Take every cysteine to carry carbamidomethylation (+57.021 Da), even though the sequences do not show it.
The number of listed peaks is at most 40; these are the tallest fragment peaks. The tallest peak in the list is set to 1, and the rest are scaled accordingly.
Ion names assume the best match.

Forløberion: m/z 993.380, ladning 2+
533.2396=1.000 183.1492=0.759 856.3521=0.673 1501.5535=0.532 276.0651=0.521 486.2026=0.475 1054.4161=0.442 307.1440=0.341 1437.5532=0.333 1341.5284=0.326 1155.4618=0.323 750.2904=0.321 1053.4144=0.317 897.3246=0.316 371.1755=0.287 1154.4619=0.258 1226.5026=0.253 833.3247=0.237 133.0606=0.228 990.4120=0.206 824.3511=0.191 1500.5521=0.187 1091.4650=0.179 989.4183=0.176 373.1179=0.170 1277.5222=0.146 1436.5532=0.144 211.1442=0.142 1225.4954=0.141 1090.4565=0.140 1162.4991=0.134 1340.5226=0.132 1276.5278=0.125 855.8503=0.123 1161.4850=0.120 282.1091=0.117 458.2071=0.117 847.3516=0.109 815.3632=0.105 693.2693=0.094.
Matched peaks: 183.1492 (PI-CO internal) | 211.1442 (PI internal) | 276.0651 (b2) | 307.1440 (y2) | 371.1755 (CPI internal) | 373.1179 (b3) | 458.2071 (a4) | 486.2026 (b4) | 533.2396 (y4) | 693.2693 (y5) | 750.2904 (y6) | 833.3247 (y7-CH4SO) | 855.8503 (y15 2+) | 897.3246 (y7) | 989.4183 (y9-CH4SO) | 1053.4144 (y9) | 1154.4619 (y10) | 1155.4618 (y10 iso1) | 1225.4954 (y11) | 1276.5278 (y12-CH4SO) | 1277.5222 (y12-CH4SO iso1) | 1340.5226 (y12) | 1436.5532 (y13-CH4SO) | 1500.5521 (y13)
Interpretation: DCPICDATGVM(+15.99)GCPECK - 0.99
Modifications: oxidation on M11 | Calculated monoisotopic mass: 1984.7457 Da | Intensity explained: 63% | Protein match: AtTam37 zinc finger domain-containing protein (KIW84_056790, A0A9D4WZA6) | Position in protein: 167-183 | Species: Pisum sativum | Residues whose order the peaks leave open: D1-C2, G9-V10, P14-E15, C16-K17

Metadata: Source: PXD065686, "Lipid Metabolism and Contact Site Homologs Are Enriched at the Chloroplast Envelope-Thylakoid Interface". Origin (species): Lathyrus oleraceus. Pea chloroplasts were lysed, and membranes were separated on discontinuous then continuous sucrose gradients. Fractions were TCA-precipitated, gel-loaded and digested in-gel with trypsin. Peptides were run by nano-LC-MS/MS on a CSH C18 column with an Orbitrap Eclipse and searched with Mascot. The protease used was trypsin. Recorded on Orbitrap Eclipse.